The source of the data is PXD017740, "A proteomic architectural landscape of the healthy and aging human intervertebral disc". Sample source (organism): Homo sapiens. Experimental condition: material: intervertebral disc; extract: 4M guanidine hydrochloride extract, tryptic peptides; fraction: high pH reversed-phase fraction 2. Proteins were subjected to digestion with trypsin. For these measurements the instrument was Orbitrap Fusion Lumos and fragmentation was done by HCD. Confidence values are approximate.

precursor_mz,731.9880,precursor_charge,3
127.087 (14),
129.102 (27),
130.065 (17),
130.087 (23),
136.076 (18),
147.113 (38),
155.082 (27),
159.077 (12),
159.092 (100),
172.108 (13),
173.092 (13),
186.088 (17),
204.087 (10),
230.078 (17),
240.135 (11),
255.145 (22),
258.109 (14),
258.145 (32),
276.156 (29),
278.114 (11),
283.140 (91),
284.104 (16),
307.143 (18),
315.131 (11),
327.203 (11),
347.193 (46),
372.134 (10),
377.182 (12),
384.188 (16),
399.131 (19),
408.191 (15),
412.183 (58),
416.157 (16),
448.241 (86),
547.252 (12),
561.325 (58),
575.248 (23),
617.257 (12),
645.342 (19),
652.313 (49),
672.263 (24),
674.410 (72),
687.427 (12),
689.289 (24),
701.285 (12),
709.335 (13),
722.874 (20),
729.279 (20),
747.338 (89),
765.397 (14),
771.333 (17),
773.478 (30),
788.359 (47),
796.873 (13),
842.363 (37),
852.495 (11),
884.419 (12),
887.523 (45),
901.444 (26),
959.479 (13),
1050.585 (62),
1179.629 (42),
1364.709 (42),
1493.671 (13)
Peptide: GEWNDVPC[Carbamidomethyl]NYH[Carbamidomethyl]LPFTC[Carbamidomethyl]K [0.90]
PTMs: carbamidomethylation on C8, carbamidomethylation on H11 and carbamidomethylation on C16 | Theoretical neutral mass: 2192.9408 Da | Error: +0.6 ppm | Matched intensity: 33% | Cleavages seen: 8 of 16 | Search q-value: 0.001 | Protein match: Aggrecan core protein (ACAN, P16112) | Location: 2425-2441 | Protein's organism: Homo sapiens | Residues whose order the peaks leave open: G1-D5, P7-Y10, P13-F14
What each peak is:
129.102,y1-H2O
130.087,y1-NH3
136.076,immonium Y
147.113,y1
159.077,a2
159.092,immonium W
307.143,y2
372.134,internal-PC[Carbamidomethyl]N
408.191,y3
416.157,internal-WND
652.313,y5
701.285,b6
729.279,internal-PC[Carbamidomethyl]NYH[Carbamidomethyl]
747.338,y11++
765.397,y6
788.359,y12-NH3++
796.873,y12++
842.363,internal-PC[Carbamidomethyl]NYH[Carbamidomethyl]L
959.479,y7
1493.671,y11